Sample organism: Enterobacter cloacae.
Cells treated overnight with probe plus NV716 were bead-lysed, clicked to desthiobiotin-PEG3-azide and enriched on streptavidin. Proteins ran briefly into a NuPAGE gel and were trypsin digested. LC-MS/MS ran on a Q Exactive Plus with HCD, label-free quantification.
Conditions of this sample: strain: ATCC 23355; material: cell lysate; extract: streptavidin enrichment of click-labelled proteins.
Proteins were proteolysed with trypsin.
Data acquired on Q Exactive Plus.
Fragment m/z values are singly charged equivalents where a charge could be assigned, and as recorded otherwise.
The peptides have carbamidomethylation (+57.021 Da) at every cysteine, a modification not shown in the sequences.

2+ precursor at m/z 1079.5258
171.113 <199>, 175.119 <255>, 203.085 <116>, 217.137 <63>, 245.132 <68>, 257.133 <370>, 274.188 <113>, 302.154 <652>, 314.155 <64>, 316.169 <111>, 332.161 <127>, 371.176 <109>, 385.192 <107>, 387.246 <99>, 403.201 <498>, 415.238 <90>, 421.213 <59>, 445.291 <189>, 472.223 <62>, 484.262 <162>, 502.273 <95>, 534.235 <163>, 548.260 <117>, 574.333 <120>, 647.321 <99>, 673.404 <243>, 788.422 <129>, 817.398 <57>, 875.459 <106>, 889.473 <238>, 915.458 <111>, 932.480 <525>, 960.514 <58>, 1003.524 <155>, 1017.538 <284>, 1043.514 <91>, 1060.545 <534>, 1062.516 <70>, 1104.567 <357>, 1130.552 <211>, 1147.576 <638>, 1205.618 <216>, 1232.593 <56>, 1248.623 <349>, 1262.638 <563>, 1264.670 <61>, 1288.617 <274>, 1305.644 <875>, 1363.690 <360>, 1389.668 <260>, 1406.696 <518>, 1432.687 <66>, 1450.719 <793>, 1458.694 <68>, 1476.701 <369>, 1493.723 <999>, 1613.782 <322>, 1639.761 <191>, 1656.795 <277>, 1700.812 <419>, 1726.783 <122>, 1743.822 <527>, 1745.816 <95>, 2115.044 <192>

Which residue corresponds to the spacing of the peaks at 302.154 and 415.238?
The gap comes to 113.084. The residue that fits is leucine or isoleucine (L/I), residue mass 113.084.

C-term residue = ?
That is arginine (R).

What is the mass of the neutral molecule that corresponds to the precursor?
Result 2157.037 Da; calc: (m/z − 1.00728) × 2.

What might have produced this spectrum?
* VAMLSYSTGTSGAGSDVEK[Carbamyl]VR | 90%

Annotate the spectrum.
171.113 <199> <b2>, 175.119 <255> <y1>, 203.085 <116> <internal AM>, 217.137 <63> <internal ML-CO>, 245.132 <68> <internal ML>, 257.133 <370> <?>, 274.188 <113> <y2>, 302.154 <652> <b3>, 314.155 <64> <?>, 316.169 <111> <internal AML>, 332.161 <127> <?>, 371.176 <109> <?>, 385.192 <107> <?>, 387.246 <99> <a4>, 403.201 <498> <internal AMLS>, 415.238 <90> <b4>, 421.213 <59> <?>, 445.291 <189> <y3>, 472.223 <62> <?>, 484.262 <162> <b5-H2O>, 502.273 <95> <b5>, 534.235 <163> <?>, 548.260 <117> <?>, 574.333 <120> <y4>, 647.321 <99> <b6-H2O>, 673.404 <243> <y5>, 788.422 <129> <y6>, 817.398 <57> <?>, 875.459 <106> <y7>, 889.473 <238> <?>, 915.458 <111> <y8-NH3>, 932.480 <525> <y8>, 960.514 <58> <?>, 1003.524 <155> <y9>, 1017.538 <284> <?>, 1043.514 <91> <y10-NH3>, 1060.545 <534> <y10>, 1062.516 <70> <?>, 1104.567 <357> <?>, 1130.552 <211> <y11-NH3>, 1147.576 <638> <y11>, 1205.618 <216> <?>, 1232.593 <56> <?>, 1248.623 <349> <y12>, 1262.638 <563> <?>, 1264.670 <61> <?>, 1288.617 <274> <y13-NH3>, 1305.644 <875> <y13>, 1363.690 <360> <?>, 1389.668 <260> <y14-NH3>, 1406.696 <518> <y14>, 1432.687 <66> <?>, 1450.719 <793> <?>, 1458.694 <68> <?>, 1476.701 <369> <y15-NH3>, 1493.723 <999> <y15>, 1613.782 <322> <?>, 1639.761 <191> <y16-NH3>, 1656.795 <277> <y16>, 1700.812 <419> <?>, 1726.783 <122> <y17-NH3>, 1743.822 <527> <y17>, 1745.816 <95> <?>, 2115.044 <192> <?>

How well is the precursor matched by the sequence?
Compared with the calculated m/z (1079.5259), the error amounts to -0.1 ppm.

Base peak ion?
m/z 1493.723 is y15: the last 15 residues (STGTSGAGSDVEKVR), charge 1+.

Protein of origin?
Phosphate acetyltransferase (DN595_02365, A0AB37VNK8), residues 585 to 605 (shared; other genes: 8).